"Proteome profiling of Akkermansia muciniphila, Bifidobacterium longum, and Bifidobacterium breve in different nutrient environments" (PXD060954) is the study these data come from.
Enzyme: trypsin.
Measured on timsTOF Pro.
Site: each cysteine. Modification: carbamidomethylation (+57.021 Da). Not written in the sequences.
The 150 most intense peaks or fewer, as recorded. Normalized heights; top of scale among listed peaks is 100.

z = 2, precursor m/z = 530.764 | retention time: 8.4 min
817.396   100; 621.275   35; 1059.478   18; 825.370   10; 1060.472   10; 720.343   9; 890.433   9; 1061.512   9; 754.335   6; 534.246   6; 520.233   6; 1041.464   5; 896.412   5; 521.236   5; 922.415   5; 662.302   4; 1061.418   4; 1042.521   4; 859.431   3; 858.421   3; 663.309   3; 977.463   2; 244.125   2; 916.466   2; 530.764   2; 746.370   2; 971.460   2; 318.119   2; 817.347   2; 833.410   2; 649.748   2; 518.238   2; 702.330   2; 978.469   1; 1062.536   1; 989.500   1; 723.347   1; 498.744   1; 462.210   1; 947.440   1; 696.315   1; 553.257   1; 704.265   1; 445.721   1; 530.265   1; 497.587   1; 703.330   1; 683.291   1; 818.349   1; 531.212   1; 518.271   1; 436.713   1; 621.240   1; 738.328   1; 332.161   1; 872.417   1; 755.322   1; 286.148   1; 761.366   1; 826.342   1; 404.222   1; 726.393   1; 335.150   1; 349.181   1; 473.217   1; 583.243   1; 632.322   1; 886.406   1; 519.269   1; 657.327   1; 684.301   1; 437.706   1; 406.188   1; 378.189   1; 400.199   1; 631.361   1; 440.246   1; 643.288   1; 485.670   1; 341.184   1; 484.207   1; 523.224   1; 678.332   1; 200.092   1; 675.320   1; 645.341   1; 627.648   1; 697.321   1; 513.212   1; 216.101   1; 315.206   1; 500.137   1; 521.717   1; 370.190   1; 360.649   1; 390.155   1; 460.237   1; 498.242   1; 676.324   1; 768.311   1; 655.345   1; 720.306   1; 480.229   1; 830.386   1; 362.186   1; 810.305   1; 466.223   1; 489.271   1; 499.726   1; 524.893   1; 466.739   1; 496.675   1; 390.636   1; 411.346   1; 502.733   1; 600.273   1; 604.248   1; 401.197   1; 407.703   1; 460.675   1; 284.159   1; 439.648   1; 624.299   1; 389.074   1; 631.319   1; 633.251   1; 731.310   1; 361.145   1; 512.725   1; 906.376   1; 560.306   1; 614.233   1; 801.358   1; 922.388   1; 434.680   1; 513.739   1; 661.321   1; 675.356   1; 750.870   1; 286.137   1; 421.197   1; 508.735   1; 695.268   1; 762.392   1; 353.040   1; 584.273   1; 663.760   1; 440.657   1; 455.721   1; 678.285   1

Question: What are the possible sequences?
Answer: SGVPVSQACR
Estimated confidence: 99%
Not ruled out: nothing close

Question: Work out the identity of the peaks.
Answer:
335.150	y2
406.188	y3
534.246	y4
621.275	y5
720.343	y6
817.396	y7
916.466	y8
244.125	b3
341.184	b4
440.246	b5
655.345	b7
886.406	b9
318.119	y2-NH3
604.248	y5-NH3
702.330	y6-H2O
400.199	y7-H2O²⁺
530.764	precursor²⁺
284.159	int(PVS)
643.288	int(PVSQAC)
703.330	y6-H2O M+1

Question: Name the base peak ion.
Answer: m/z 817.396 corresponds to y7, i.e. the last 7 residues (PVSQACR), charge 1+.

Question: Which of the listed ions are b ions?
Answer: b3, b4, b5, b7 and b9.